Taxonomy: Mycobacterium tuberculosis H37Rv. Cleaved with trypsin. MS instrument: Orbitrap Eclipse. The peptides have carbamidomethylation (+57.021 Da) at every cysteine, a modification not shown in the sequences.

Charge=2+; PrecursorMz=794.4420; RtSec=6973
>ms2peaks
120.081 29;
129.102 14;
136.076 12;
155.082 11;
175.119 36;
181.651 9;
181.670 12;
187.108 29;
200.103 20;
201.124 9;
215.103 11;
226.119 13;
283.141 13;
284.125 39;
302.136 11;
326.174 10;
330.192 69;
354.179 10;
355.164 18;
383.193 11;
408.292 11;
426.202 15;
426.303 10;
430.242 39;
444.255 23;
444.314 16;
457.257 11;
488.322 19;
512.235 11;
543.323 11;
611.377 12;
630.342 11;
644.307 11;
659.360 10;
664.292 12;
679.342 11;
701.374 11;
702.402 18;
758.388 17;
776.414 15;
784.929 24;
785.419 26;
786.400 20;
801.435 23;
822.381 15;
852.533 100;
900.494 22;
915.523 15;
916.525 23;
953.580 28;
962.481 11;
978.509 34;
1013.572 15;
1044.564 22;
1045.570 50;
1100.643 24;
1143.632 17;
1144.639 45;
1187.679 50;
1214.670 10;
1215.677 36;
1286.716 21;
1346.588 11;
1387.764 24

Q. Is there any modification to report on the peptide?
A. No reportable modification.

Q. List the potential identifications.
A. DVSVSFTPVLIPASR
Confidence in the match: 0.99
Alternative assignments: none

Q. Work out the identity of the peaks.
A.
| m/z | ion |
|---|---|
| 175.119 | y1 |
| 430.242 | y4 |
| 543.323 | y5 |
| 852.533 | y8 |
| 953.580 | y9 |
| 1100.643 | y10 |
| 1187.679 | y11 |
| 215.103 | b2 |
| 302.136 | b3 |
| 284.125 | b3-H2O |
| 383.193 | b4-H2O |
| 187.108 | a2 |
| 120.081 | Imm-F |
Likely interfering peptide: QATAAVENVVDTIVR (2+), giving b2 200.103, y4 488.322, y8 915.523, y9 1044.564, y10 1143.632, y11 1214.670